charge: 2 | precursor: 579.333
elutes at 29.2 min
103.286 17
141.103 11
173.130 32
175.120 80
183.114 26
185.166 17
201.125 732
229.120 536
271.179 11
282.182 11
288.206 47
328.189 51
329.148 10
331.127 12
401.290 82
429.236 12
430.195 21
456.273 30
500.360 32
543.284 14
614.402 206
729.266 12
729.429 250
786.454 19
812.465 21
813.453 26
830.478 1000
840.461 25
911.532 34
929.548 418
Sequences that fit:
- DLVTDNVILR (almost certain)
Modifications: none
Calculated monoisotopic mass: 1156.6452 Da
Intensity explained: 95%
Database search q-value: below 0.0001
Source protein: NADH-quinone oxidoreductase subunit D (nuoD, A0A4P6HLG8)
Stretches of unproven order: D1-L2
Interpreted peaks: 175.120 is y(1)+, 288.206 is y(2)+, 401.290 is y(3)+, 500.360 is y(4)+, 614.402 is y(5)+, 729.429 is y(6)+, 830.478 is y(7)+, 929.548 is y(8)+, 229.120 is b(2)+, 328.189 is b(3)+, 429.236 is b(4)+, 271.179 is y(2)-NH3+, 812.465 is y(7)-H2O+, 813.453 is y(7)-NH3+, 911.532 is y(8)-H2O+, 456.273 is y(8)-H2O++, 201.125 is a(2)+, 329.148 is internal DNV, 331.127 is internal TDN, 430.195 is internal VTDN

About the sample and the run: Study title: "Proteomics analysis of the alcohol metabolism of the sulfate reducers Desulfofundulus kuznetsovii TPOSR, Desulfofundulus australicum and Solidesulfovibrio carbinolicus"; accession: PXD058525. Conditions of this sample: material: cells; genotype: wild type; treatment: electron donor: ethanol; dose: 20 mM; medium: sulfate basal medium with cobalt and vitamin B12; time: mid-exponential phase. Protein cleavage by trypsin. Instrument = Orbitrap Exploris 480; fragmentation = HCD.